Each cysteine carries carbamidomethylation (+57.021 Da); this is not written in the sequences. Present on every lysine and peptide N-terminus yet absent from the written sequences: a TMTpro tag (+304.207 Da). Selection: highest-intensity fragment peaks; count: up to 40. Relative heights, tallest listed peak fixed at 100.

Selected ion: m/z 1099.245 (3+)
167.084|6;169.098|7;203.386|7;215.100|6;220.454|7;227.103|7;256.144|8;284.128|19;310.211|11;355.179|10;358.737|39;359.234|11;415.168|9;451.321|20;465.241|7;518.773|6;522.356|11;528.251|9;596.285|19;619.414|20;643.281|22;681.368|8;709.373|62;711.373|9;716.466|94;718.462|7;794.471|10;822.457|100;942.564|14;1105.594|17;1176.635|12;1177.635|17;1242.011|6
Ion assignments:
- y1 +K, 451.321
- y2 +A, 522.356
- y3 +P, 619.414
- y3^2, 310.211
- y4 +P, 716.466
- y4^2, 358.737
- y6 +PE, 942.564
- b1 +C, 465.241
- b2 +M, 596.285
- b3 +L, 709.373
- b4 +L, 822.457
- b6 +PW, 1105.594
- b7 +A, 1176.635
- int AP, 169.098
- int PE, 227.103
- int PAD, 284.128
- int PWA, 355.179
- int PADM, 415.168
- int PADML, 528.251
- int PADMLD, 643.281
- b7 M+1, 1177.635
Rank 1: CMLLPWAPADMLDLSFSTPEPPAK (very likely, 90%)
Elemental formula: C138[13C]14H237N29[15N]4O41S3 | Calculated mass: 3294.6988 Da | Bond coverage: 11 of 23 | From protein: Tubulin--tyrosine ligase-like protein 12 (Ttll12, Q3UDE2) | Order taken from the database: P5-W6, P8-T18, P19-E20

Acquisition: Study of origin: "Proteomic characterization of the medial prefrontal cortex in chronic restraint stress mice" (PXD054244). The specimen is from Mus musculus. Sample details: material: medial prefrontal cortex. Digested with trypsin. Spectra from Orbitrap Fusion Lumos.